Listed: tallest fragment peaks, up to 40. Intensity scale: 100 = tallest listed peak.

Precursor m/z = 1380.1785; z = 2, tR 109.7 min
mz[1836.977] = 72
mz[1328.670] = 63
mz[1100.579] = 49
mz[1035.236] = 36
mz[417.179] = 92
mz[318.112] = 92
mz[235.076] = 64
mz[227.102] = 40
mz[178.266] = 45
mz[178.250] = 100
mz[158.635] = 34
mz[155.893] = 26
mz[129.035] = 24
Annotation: 1100.579 -> y9; 1328.670 -> y11; 1836.977 -> y16; 235.076 -> b2; 318.112 -> b3-H2O; 417.179 -> b4-H2O; 227.102 -> int. PE
Match: SM[Oxidation]TVFDPEPVQLADLSTQFFLTEK
Match probability: 0.60
Not ruled out: anything else 0.40

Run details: The proteins were cleaved with trypsin. The data were collected using HCD fragmentation.